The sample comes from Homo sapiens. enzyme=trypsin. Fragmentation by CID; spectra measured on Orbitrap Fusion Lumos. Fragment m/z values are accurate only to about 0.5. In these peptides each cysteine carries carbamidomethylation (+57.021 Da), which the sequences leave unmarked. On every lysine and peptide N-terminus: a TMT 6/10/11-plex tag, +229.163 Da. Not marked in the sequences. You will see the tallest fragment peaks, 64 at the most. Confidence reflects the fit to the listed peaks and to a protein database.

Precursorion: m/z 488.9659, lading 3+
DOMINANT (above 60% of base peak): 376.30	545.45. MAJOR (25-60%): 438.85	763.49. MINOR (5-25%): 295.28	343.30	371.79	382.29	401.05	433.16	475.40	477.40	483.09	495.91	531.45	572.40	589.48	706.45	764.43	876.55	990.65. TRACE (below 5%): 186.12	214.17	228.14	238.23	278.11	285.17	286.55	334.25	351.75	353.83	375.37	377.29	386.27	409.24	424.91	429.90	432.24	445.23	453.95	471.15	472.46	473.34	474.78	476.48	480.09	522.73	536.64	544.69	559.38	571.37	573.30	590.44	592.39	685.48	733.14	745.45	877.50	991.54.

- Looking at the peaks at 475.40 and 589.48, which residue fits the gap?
  That is a gap of 114.08, so it matches asparagine (N) (residue mass 114.04).

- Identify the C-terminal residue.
  Lysine (K).

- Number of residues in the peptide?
  9 amino acid residues.

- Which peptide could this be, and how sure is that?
  TLDFGLNVK (confidence 99%)

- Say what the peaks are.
  376.30 y1
475.40 y2
589.48 y3
295.28 y3²⁺
351.75 y4²⁺
559.38 b3
706.45 b4
763.49 b5
382.29 b5²⁺
876.55 b6
438.85 b6²⁺
990.65 b7
495.91 b7²⁺
545.45 b8²⁺
572.40 y3-NH3
429.90 b6-H2O²⁺
531.45 a3
483.09 parent-H2O³⁺
377.29 y1 iso1
476.48 y2 iso1
573.30 y3-NH3 iso1
590.44 y3 iso1
764.43 b5 iso1
877.50 b6 iso1
991.54 b7 iso1

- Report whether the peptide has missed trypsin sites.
  Zero.

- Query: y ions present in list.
  y1, y2, y3 and y4.